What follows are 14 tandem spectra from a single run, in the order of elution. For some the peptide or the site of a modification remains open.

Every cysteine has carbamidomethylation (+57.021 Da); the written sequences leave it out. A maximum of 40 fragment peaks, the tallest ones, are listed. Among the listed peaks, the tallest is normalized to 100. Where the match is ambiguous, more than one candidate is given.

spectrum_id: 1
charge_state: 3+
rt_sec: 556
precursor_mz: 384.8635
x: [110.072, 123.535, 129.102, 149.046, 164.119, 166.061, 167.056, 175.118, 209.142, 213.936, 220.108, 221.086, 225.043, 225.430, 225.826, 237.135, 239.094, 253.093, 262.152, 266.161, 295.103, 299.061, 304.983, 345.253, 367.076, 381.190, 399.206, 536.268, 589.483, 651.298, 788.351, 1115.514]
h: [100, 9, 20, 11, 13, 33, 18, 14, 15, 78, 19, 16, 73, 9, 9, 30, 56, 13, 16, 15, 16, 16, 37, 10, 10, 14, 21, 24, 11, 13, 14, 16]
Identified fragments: 110.072: immonium H; 175.118: y1+; 209.142: a2+; 237.135: b2+; 262.152: y2+; 381.190: internal KHD; 399.206: y3+; 536.268: y4+; 651.298: y5+; 788.351: y6+
Sequences that fit:
1. VHKHDHHSR (firm, 99%)
Modified residues: none | Monoisotopic mass: 1151.5697 Da | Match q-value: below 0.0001 | Source protein: Small ribosomal subunit protein uS15 (rpsO, P9WH55) | Protein's organism: Mycobacterium tuberculosis | Residues the ladder does not order: V1-H2

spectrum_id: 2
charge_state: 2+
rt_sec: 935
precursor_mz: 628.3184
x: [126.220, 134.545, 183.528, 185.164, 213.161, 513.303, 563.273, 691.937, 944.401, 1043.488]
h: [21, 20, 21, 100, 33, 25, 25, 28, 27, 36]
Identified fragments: 185.164: a2+; 213.161: b2+; 563.273: y5+; 944.401: y8+; 1043.488: y9+
Sequences that fit:
1. LVVDEHTGETR (good, 90%)
Modified residues: none | Monoisotopic mass: 1254.6204 Da | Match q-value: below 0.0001 | Source protein: Leucine--tRNA ligase (leuS, P9WFV1) | Protein's organism: Mycobacterium tuberculosis | Residues the ladder does not order: L1-V2, D4-H6, T7-R11

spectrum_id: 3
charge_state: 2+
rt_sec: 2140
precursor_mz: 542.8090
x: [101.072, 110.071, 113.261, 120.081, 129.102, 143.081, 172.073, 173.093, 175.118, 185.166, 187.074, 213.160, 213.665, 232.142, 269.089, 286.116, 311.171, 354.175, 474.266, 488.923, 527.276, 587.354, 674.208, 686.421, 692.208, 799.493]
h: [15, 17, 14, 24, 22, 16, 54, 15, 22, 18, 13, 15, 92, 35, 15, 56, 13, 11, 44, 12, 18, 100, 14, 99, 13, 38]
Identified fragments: 172.073: b2+; 175.118: y1+; 185.166: internal IV-CO; 213.160: internal IV; 232.142: y2+; 269.089: b3-NH3+; 286.116: b3+; 474.266: y4+; 587.354: y5+; 686.421: y6+; 799.493: y7+
Sequences that fit:
1. NGNIVILEGR (firm, 99%)
Modified residues: none | Monoisotopic mass: 1083.6037 Da | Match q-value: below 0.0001 | Source protein: Protein LppM (lppM, O53505) | Protein's organism: Mycobacterium tuberculosis | Residues the ladder does not order: N1-G2, L7-E8

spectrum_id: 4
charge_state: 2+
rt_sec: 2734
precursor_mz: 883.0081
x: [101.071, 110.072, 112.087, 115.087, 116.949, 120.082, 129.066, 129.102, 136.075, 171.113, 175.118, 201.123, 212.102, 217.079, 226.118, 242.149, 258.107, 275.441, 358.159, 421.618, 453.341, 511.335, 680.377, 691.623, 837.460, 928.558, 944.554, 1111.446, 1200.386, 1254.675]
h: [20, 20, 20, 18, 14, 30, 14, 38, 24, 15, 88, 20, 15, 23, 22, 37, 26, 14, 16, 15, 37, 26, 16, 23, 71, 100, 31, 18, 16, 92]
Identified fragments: 101.071: immonium Q; 112.087: immonium R-NH3; 129.066: internal AG; 171.113: internal GL; 175.118: y1+; 201.123: internal VT; 212.102: internal PN; 242.149: b3+; 511.335: b5+; 837.460: b8+; 928.558: y9+; 1254.675: y12+
Sequences that fit:
1. LAGLRPNDVTVQGVLGR (good, 90%)
Modified residues: none | Monoisotopic mass: 1764.0006 Da | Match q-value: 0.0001 | Source protein: Glycogen phosphorylase (glgP, P9WMW1) | Protein's organism: Mycobacterium tuberculosis | Residues the ladder does not order: L1-G3, L4-R5, P6-D8, V9-G16

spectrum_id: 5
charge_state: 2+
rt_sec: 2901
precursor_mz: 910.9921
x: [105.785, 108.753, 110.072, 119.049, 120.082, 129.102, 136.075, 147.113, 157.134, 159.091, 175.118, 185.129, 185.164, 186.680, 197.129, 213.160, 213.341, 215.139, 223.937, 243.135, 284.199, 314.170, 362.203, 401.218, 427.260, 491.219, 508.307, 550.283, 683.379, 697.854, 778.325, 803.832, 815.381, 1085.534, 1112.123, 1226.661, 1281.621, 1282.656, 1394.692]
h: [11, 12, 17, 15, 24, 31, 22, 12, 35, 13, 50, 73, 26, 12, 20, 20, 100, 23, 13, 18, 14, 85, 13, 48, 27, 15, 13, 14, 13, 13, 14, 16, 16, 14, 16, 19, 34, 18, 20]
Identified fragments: 110.072: immonium H; 129.102: y1-H2O+; 147.113: y1+; 157.134: a2+; 185.129: b2+; 284.199: internal ILG; 314.170: b3+; 362.203: y4+; 427.260: b4+; 683.379: y7+; 697.854: y14++; 1281.621: y13+
Sequences that fit:
1. ALEILGDTVPEHLASAGK (good, 90%)
Modified residues: none | Monoisotopic mass: 1819.9680 Da | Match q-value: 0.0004 | Source protein: Probable cell division protein WhiA (whiA, P9WF45) | Protein's organism: Mycobacterium tuberculosis | Residues the ladder does not order: A1-L2, G6-E11, H12-A14, S15-G17

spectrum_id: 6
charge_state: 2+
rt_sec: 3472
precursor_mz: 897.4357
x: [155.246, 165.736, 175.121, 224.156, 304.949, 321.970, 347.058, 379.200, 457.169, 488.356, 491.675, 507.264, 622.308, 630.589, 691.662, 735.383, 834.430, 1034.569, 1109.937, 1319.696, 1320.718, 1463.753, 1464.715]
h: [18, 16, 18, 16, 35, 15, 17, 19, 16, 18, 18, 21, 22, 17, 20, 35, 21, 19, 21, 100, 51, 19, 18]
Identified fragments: 175.121: y1+; 457.169: b6-H2O+; 507.264: y4+; 735.383: y6+; 834.430: y7+; 1034.569: y9+; 1319.696: y12+; 1463.753: y14+
Sequences that fit:
1. GGESGSPSTSLVLDQFGR (good, 90%)
Modified residues: none | Monoisotopic mass: 1792.8592 Da | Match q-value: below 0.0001 | Source protein: ATP-dependent Clp protease ATP-binding subunit ClpC1 (clpC1, P9WPC9) | Protein's organism: Mycobacterium tuberculosis | Residues the ladder does not order: G1-S4, G5-S6, P7-T9, S10-L11, L13-D14, Q15-G17

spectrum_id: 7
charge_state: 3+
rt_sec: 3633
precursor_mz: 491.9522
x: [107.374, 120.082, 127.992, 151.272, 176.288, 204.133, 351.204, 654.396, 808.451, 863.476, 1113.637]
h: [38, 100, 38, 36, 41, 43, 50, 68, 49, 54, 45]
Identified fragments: 120.082: immonium F; 204.133: y2+; 351.204: y3+; 654.396: b6+
Sequences that fit:
1. RAELLALGAEVFGK (tentative, 60%)
2. something unlisted (tentative, 40%)

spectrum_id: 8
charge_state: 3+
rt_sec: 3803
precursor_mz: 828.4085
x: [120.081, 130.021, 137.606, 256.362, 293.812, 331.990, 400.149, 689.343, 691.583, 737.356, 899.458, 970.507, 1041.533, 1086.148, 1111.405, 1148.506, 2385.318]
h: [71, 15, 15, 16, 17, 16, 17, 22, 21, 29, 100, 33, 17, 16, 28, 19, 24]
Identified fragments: 120.081: immonium F; 689.343: y5+; 737.356: b7+; 899.458: y7+; 970.507: y8+; 1041.533: y9+
Sequences that fit:
1. AHATQIDPNAEFFAAPLAWQER (tentative, 60%)
2. something unlisted (tentative, 40%)

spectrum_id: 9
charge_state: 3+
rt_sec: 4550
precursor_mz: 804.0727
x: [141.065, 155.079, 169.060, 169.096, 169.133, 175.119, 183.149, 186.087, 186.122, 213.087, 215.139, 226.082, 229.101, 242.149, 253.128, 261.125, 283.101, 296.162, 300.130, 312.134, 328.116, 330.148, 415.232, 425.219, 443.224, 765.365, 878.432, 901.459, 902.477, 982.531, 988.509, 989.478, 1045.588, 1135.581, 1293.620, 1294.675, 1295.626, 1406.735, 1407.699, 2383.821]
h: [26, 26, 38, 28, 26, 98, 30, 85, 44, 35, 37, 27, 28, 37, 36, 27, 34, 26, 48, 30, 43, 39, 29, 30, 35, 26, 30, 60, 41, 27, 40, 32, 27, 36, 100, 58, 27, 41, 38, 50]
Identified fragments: 169.060: b2-NH3+; 175.119: y1+; 186.087: b2+; 283.101: b3-NH3+; 300.130: b3+; 330.148: internal PMT; 901.459: y7+; 988.509: y8+; 1135.581: y9+; 1293.620: y11+; 1406.735: y12+
Sequences that fit:
1. GQNVYPMTLLGTFSPYMVVHR (good, 90%)
Modified residues: none | Monoisotopic mass: 2409.1973 Da | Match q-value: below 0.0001 | Source protein: Alcohol dehydrogenase B (adhB, P9WQC7) | Protein's organism: Mycobacterium tuberculosis | Residues the ladder does not order: G1-Q2, V4-L9, G11-T12, P15-H20

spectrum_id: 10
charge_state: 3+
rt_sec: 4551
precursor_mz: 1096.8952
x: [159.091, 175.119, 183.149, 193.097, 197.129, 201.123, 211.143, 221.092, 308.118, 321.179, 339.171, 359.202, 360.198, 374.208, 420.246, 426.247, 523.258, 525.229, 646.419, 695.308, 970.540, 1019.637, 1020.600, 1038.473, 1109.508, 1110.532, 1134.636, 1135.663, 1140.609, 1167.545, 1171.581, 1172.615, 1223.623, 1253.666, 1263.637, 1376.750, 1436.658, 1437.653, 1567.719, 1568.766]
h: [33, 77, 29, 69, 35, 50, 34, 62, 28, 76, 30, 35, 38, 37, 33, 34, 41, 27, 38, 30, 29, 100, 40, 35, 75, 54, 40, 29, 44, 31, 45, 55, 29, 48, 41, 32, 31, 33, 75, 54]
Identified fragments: 193.097: a2+; 221.092: b2+; 321.179: y3+; 420.246: y4+; 646.419: y6+; 1134.636: y10+; 1376.750: y12+
Sequences that fit:
1. GYISGYFVTDPERQEAVLEDPYILLVSSK (tentative, 60%)
2. something unlisted (tentative, 40%)

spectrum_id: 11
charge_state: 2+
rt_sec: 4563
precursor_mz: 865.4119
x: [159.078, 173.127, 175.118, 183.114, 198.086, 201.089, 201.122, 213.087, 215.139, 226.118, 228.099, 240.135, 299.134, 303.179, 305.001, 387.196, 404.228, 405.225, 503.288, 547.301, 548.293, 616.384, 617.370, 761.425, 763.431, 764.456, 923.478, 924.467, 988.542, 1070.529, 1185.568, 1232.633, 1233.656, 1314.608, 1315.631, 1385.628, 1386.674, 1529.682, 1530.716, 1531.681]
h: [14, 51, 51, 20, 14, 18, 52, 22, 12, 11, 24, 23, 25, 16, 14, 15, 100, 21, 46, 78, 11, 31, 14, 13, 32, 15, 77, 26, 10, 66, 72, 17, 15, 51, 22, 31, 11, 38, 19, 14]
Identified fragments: 173.127: a2+; 175.118: y1+; 183.114: b2-H2O+; 201.122: b2+; 240.135: b3-H2O+; 303.179: y2+; 387.196: y3-NH3+; 404.228: y3+; 503.288: y4+; 616.384: y5+; 763.431: y6+; 923.478: y7+; 1070.529: y8+; 1185.568: y9+; 1314.608: y10+; 1385.628: y11+; 1529.682: y13+
Sequences that fit:
1. VTGSAEDFCFLVTQR (firm, 99%)
Modified residues: only the fixed ones | Monoisotopic mass: 1728.8141 Da | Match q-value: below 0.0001 | Source protein: Uncharacterized protein Rv0036c (Rv0036c, P9WM91) | Protein's organism: Mycobacterium tuberculosis | Residues the ladder does not order: V1-T2, G3-S4

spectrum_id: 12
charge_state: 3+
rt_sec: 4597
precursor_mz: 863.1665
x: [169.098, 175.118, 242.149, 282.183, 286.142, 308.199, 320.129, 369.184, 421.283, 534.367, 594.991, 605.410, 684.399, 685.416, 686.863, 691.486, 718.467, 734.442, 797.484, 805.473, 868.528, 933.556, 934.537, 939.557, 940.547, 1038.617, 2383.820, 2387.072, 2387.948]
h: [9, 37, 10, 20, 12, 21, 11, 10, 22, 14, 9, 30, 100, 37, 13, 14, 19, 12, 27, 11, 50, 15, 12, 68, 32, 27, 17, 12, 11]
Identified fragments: 169.098: internal AP; 175.118: y1+; 242.149: internal QL; 282.183: b3+; 605.410: b6+; 684.399: y6+; 797.484: y7+; 868.528: y8+; 939.557: y9+; 1038.617: y10+
Sequences that fit:
1. LAPPLIIAEAQLDGFVAALPAILDR (good, 90%)
Modified residues: none | Monoisotopic mass: 2586.4785 Da | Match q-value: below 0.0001 | Source protein: Acetylornithine aminotransferase (argD, P9WPZ7) | Protein's organism: Mycobacterium tuberculosis | Residues the ladder does not order: L1-P3, P4-I6, I7-F15, P20-D24

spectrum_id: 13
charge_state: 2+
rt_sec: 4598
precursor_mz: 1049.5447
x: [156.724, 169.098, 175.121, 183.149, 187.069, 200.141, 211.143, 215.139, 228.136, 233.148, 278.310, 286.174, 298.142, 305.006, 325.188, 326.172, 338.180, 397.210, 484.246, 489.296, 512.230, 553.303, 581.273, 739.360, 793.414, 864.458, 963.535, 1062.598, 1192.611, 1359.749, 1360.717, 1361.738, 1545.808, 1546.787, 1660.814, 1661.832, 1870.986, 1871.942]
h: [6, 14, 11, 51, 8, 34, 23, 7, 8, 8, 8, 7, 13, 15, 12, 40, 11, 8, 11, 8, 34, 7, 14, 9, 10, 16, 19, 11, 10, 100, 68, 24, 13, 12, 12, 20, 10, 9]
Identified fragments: 169.098: internal PA; 175.121: y1+; 183.149: internal LP-CO; 200.141: a2+; 211.143: internal LP; 228.136: b2+; 298.142: internal EPA; 325.188: b3+; 326.172: internal PID; 338.180: y2+; 397.210: internal PAEV; 553.303: b5+; 581.273: y4+; 739.360: b7+; 793.414: y6+; 864.458: y7+; 963.535: y8+; 1062.598: y9+; 1359.749: y12+; 1545.808: y14+; 1660.814: y15+; 1870.986: y17+
Sequences that fit:
1. NLPIDGEPAEVVALVNEYR (firm, 99%)
Modified residues: none | Monoisotopic mass: 2097.0742 Da | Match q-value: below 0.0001 | Source protein: Haloalkane dehalogenase 3 (dhaA, P9WMR9) | Protein's organism: Mycobacterium tuberculosis | Residues the ladder does not order: N1-L2, G6-E7, P8-E10, L14-V15, N16-E17

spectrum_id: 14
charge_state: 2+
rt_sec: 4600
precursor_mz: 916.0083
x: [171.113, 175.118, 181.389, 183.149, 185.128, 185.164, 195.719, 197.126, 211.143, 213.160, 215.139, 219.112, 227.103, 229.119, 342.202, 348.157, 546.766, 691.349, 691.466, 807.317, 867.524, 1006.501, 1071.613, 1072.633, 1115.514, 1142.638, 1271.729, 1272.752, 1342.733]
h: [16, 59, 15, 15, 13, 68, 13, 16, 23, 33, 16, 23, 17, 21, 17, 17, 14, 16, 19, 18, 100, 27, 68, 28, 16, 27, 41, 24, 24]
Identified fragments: 171.113: internal GL; 175.118: y1+; 185.128: internal LA; 185.164: a2+; 213.160: b2+; 219.112: internal FA; 229.119: internal VE; 342.202: b3+; 867.524: y9+; 1071.613: y11+; 1271.729: y13+; 1342.733: y14+
Sequences that fit:
1. LVEFAEAGFPGLAVAAIR (good, 90%)
Modified residues: none | Monoisotopic mass: 1830.0040 Da | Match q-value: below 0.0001 | Residues the ladder does not order: L1-V2, E6-A7, G8-F9, P10-I17

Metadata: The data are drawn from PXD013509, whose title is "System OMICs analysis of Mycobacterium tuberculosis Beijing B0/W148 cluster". The biological source of the sample is Mycobacterium tuberculosis. The protease used was trypsin. Instrument | Q Exactive.